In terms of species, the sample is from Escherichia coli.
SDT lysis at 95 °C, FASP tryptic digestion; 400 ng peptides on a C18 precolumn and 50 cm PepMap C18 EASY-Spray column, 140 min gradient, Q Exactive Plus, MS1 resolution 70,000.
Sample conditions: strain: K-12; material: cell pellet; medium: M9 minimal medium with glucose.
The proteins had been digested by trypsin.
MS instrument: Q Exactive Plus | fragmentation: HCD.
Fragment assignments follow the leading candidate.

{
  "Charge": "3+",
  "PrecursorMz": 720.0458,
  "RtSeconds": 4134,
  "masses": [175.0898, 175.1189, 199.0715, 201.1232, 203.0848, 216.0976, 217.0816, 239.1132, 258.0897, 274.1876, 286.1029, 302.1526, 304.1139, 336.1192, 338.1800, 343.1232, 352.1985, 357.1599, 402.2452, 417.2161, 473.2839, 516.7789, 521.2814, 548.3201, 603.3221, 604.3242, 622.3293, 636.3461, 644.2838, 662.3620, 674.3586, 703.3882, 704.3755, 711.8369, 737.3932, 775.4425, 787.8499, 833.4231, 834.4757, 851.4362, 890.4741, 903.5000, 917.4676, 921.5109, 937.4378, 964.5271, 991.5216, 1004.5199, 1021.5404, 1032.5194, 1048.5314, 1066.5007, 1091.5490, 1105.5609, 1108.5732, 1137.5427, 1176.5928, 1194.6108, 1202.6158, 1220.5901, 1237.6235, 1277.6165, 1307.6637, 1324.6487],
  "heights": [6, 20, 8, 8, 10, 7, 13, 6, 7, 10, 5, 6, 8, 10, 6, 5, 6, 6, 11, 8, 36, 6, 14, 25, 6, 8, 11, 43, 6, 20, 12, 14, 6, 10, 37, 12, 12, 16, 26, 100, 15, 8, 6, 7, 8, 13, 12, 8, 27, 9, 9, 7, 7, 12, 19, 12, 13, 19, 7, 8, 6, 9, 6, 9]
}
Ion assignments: 175.12 [y1], 274.19 [y2], 402.25 [y3], 473.28 [y4], 636.35 [y5], 737.39 [y6], 851.44 [y7], 964.53 [y8], 1021.54 [y9], 1108.57 [y10], 1237.62 [y11], 1324.65 [y12], 521.28 [b5], 622.33 [b6], 834.48 [b8], 921.51 [b9], 1194.61 [b12], 833.42 [y7-H2O], 417.22 [y7-H2O++], 1004.52 [y9-NH3], 1091.55 [y10-NH3], 1220.59 [y11-NH3], 917.47 [y17-NH3++], 604.32 [b6-H2O], 703.39 [b7-H2O], 704.38 [b7-NH3], 352.20 [b7-H2O++], 903.50 [b9-H2O], 516.78 [b10-H2O++], 1176.59 [b12-H2O], 199.07 [internal SE-H2O], 201.12 [internal VT], 216.10 [internal NT], 217.08 [internal SE], 286.10 [internal SES-H2O], 304.11 [internal SES]
Shortlist:
  LGHNVTVISESGINTYAQVR (confidence 0.99)
PTMs: none
Theoretical neutral mass: 2157.1178 Da
Precursor mass error: -1.0 ppm
Share of listed intensity explained: 68%
Organism: Escherichia coli
Neutral mass: 2157.116 Da
Stretches of unproven order: L1-V5, V7-I8
Probable second peptide in the scan: YGDGGTDINPLYR/2 at m/z 720.84, with 336.12 [b3], 338.18 [y2], 548.32 [y4], 662.36 [y5], 775.44 [y6], 890.47 [y7], 991.52 [y8], 1105.56 [y10], 1277.62 [y12]